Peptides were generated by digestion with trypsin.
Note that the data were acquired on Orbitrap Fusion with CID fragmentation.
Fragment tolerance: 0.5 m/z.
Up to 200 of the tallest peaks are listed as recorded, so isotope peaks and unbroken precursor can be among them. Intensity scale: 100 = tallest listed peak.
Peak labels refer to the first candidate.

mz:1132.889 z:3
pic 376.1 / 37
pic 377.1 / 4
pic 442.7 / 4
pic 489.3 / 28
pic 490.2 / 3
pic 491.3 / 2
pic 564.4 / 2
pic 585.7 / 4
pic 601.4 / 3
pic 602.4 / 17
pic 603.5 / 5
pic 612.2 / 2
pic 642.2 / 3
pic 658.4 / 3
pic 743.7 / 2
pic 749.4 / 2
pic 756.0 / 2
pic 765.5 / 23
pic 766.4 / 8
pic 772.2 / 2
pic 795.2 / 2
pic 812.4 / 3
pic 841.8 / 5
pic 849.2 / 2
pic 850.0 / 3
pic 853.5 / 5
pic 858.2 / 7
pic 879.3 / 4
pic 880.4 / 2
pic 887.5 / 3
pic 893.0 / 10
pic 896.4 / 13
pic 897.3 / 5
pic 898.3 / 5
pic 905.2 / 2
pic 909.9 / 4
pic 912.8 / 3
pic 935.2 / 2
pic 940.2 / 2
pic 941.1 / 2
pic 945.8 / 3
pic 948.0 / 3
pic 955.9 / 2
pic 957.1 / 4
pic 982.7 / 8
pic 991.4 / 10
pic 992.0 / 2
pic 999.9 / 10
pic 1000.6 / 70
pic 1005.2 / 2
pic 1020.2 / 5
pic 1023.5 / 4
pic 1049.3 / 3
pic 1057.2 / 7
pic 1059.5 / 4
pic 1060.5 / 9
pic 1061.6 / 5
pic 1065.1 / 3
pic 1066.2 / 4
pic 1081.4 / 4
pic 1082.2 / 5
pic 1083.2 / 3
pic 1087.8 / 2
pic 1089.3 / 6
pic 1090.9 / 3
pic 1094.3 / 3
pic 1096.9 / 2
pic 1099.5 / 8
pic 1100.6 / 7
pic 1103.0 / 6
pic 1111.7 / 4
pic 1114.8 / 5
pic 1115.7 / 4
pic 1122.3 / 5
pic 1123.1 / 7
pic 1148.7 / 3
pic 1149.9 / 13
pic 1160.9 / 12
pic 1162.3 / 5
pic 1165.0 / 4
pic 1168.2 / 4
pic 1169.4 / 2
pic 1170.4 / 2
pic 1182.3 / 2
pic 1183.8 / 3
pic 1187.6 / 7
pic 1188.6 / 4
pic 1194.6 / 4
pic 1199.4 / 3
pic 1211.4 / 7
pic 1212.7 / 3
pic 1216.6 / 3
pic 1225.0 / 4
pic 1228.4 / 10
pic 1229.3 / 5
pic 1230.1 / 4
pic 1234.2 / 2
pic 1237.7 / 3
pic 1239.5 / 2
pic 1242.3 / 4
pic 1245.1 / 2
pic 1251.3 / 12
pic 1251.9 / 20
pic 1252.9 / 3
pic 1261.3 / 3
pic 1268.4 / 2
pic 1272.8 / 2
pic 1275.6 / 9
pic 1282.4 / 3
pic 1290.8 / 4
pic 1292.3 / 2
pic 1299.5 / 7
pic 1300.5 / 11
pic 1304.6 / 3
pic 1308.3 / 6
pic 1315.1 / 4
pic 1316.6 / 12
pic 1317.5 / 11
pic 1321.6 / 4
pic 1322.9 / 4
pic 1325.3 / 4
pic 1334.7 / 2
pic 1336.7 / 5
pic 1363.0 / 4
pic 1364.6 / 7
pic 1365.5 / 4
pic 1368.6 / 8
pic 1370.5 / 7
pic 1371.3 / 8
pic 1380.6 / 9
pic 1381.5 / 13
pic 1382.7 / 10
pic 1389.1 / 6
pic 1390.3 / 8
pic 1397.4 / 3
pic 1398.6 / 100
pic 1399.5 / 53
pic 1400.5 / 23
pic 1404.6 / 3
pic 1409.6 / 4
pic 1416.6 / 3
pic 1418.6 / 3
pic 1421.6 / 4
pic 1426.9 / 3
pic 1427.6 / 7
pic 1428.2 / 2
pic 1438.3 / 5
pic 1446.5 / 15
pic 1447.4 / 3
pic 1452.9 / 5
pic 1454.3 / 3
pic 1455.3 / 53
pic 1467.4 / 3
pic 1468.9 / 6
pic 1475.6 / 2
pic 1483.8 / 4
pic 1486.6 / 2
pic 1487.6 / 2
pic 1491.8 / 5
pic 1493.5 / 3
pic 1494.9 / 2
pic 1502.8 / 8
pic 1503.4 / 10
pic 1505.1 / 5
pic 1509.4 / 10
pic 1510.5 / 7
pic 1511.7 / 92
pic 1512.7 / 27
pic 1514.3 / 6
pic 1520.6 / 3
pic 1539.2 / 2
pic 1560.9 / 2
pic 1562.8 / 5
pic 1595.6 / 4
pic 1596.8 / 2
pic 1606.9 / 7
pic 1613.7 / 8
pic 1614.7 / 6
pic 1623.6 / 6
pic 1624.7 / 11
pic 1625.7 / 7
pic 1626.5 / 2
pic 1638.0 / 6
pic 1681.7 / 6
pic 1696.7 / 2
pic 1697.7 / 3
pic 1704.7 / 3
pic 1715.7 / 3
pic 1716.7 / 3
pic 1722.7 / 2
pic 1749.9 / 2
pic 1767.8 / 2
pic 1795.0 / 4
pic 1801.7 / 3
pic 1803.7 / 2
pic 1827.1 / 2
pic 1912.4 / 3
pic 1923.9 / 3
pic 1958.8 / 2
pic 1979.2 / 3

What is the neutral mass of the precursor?
3395.645 Da. Working: subtract the proton mass 1.00728 from the m/z, then multiply by 3.

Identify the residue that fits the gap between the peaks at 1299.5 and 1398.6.
The match is valine (V): gap 99.1, residue mass 99.1.

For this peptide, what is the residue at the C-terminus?
That is lysine (K).

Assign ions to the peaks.
| m/z | ion |
|---|---|
| 376.1 | y1 |
| 489.3 | y2 |
| 602.4 | y3 |
| 765.5 | y4 |
| 896.4 | y5 |
| 1059.5 | y6 |
| 1187.6 | y7 |
| 1334.7 | y8 |
| 1421.6 | y9 |
| 999.9 | y15^2+ |
| 1149.9 | y18^2+ |
| 772.2 | b7 |
| 1099.5 | b10 |
| 1228.4 | b11 |
| 1299.5 | b12 |
| 1398.6 | b13 |
| 1613.7 | b15 |
| 1801.7 | b17 |
| 1251.3 | b23^2+ |
| 1316.6 | b24^2+ |
| 1380.6 | b13-H2O |
| 1381.5 | b13-NH3 |
| 1958.8 | b19-NH3 |
| 991.4 | y15-H2O^2+ or y15-NH3^2+ |
| 1160.9 | b22-H2O^2+ or b22-NH3^2+ |
| 377.1 | y1 isotope |
| 490.2 | y2 isotope |
| 603.5 | y3 isotope |
| 766.4 | y4 isotope |
| 897.3 | y5 isotope |
| 1100.6 | b10 isotope |
| 1188.6 | y7 isotope |
| 1229.3 | b11 isotope |
| 1382.7 | b13-NH3 isotope |
| 1399.5 | b13 isotope |
| 1614.7 | b15 isotope |

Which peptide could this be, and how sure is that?
NSVDELNNNVEAVSQTSSSSFQYMYLLK[TMT6plex]
Posterior probability: 99%
Runners-up: none found

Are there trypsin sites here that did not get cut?
No.